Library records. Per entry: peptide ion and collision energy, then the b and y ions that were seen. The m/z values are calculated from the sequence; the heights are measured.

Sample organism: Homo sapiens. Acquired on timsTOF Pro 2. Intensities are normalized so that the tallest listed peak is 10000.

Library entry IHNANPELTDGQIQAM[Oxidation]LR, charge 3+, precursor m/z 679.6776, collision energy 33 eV
251.150   798 [b2]
253.641   481 [y4^2+]
275.640   600 [b5^2+]
288.203   1378 [y2]
317.671   345 [y5^2+]
324.167   864 [b6^2+]
365.193   1300 [b3]
374.213   1414 [y6^2+]
388.688   1791 [b7^2+]
435.238   1464 [y3]
436.230   2305 [b4]
438.242   427 [y7^2+]
445.230   1693 [b8^2+]
466.753   503 [y8^2+]
495.754   1454 [b9^2+]
506.276   5371 [y4]
524.266   44 [y9^2+]
550.273   10000 [b5]
553.267   1268 [b10^2+]
574.790   1134 [y10^2+]
581.778   1014 [b11^2+]
631.332   1178 [y11^2+]
634.334   9712 [y5]
645.807   2430 [b12^2+]
647.326   798 [b6]
702.349   942 [b13^2+]
744.380   685 [y13^2+]
747.418   5903 [y6]
766.379   499 [b14^2+]
776.369   7017 [b7]
801.401   210 [y14^2+]
801.897   525 [b15^2+]
875.415   320 [b16^2+]
875.477   1570 [y7]
889.453   4155 [b8]
893.941   119 [y16^2+]
931.957   446 [b17^2+]
932.498   3059 [y8]
962.471   276 [y17^2+]
990.500   1677 [b9]
1047.525   2045 [y9]
1105.527   1033 [b10]
1148.573   1284 [y10]
1162.549   421 [b11]
1261.657   424 [y11]
1290.607   660 [b12]
1390.699   207 [y12]
1403.691   477 [b13]
1531.750   75 [b14]

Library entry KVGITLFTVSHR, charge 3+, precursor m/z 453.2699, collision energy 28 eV
285.192   4395 [b3]
312.178   4097 [y2]
398.276   2197 [b4]
399.210   10000 [y3]
430.766   3730 [b8^2+]
480.767   4097 [y8^2+]
498.278   6543 [y4]
499.324   6089 [b5]
599.326   7690 [y5]
612.408   2426 [b6]
615.354   2678 [y11^2+]
746.394   2357 [y6]
759.476   4485 [b7]
859.478   1418 [y7]
860.524   1831 [b8]
960.526   1648 [y8]

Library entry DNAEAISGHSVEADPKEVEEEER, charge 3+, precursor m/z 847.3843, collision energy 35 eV
501.194   8647 [b5]
562.247   1189 [y4]
572.778   7080 [y9^2+]
614.278   6001 [b6]
691.289   4541 [y5]
779.865   7944 [y13^2+]
790.358   6597 [y6]
875.898   8594 [b17^2+]
919.400   10000 [y7]
920.421   3459 [y16^2+]
963.937   5029 [y17^2+]
982.422   7891 [b10]
1020.479   5513 [y18^2+]
1047.495   5244 [y8]
1118.996   7676 [b21^2+]
1144.548   3999 [y9]

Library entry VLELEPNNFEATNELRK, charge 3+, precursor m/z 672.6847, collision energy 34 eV
303.214   1627 [y2]
342.202   1851 [b3]
416.298   1466 [y3]
455.286   1242 [b4]
545.341   1292 [y4]
554.293   1354 [y9^2+]
584.329   1081 [b5]
611.315   2112 [y10^2+]
659.383   1553 [y5]
668.336   3467 [y11^2+]
681.382   311 [b6]
716.863   10000 [y12^2+]
760.431   2522 [y6]
781.384   3428 [y13^2+]
831.468   944 [y7]
837.926   3230 [y14^2+]
902.447   4421 [y15^2+]
909.468   1342 [b8]
958.989   2595 [y16^2+]
960.511   1689 [y8]
1107.579   2323 [y9]
1221.622   1218 [y10]
1432.718   1230 [y12]